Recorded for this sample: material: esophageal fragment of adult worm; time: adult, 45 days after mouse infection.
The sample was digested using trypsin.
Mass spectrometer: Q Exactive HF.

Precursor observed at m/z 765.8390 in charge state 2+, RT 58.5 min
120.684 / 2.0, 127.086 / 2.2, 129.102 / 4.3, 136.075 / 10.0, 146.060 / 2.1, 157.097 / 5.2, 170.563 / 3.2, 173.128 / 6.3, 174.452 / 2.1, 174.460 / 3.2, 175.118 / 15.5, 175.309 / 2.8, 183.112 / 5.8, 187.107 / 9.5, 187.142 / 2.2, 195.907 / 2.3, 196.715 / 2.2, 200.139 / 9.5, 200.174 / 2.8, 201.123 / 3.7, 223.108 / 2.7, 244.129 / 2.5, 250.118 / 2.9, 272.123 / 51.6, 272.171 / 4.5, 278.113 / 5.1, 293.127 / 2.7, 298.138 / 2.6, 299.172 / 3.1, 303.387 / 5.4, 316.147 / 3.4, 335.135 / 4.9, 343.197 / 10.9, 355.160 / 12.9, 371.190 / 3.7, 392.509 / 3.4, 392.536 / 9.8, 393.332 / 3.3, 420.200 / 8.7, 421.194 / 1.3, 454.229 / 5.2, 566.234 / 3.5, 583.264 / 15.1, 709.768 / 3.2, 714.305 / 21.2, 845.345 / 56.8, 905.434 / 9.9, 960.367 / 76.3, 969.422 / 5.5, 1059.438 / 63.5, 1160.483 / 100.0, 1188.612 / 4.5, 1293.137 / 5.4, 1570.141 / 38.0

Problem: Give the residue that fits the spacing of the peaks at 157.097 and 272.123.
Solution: The two peaks differ by 115.026; this matches aspartate (D), residue mass 115.027.

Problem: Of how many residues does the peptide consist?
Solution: The peptide has 14 residues.

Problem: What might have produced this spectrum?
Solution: VGDVTVDMMYGGMR
Chance of being right: 0.99

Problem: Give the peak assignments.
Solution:
a2: 129.10
immonium Y: 136.08
b2: 157.10
int(VT-CO): 173.13
y1: 175.12
int(VT-H2O): 183.11
int(VT): 201.12
a3: 244.13
b3: 272.12
int(YGG): 278.11
int(DVT-H2O): 298.14
int(DVT): 316.15
a4: 343.20
b4: 371.19
y4: 420.20
b5-H2O: 454.23
y5-NH3: 566.23
y5: 583.26
y6: 714.31
y7: 845.35
y8: 960.37
y9: 1059.44
y10: 1160.48